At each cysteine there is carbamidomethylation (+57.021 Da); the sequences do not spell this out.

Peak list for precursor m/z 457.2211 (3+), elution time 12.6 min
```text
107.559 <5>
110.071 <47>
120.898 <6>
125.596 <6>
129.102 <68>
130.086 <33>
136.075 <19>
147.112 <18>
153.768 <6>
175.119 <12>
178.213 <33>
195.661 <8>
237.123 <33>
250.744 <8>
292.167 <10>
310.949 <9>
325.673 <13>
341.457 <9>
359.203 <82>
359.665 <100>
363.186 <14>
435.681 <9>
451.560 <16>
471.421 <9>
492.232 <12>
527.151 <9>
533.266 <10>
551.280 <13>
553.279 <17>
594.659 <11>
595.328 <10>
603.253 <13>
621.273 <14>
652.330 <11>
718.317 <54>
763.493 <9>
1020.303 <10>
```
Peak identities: y1-H2O 129.102, y1-NH3 130.086, immonium Y 136.075, y1 147.112, b2 292.167, y6 2+ 359.665, y3 363.186, y4 492.232, b5-H2O 533.266, b5 551.280, y5-H2O 603.253, y5 621.273, b6 652.330, y6 718.317
Proposed peptide: YKTTGTPEESEK
Probability correct: 0.99
Not ruled out: n/a
Calculated monoisotopic mass: 1368.6409 Da
Error: +0.4 ppm
Cleavages seen: 7 of 11
Precursor neutral mass: 1368.641 Da
Specificity: one end was not made by the enzyme

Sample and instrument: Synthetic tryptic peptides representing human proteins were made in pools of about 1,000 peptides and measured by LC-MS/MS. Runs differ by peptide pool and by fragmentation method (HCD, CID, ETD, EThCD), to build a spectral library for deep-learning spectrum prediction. The instrument was Orbitrap Fusion ETD, and the fragmentation method was HCD. The peptides are synthetic standards.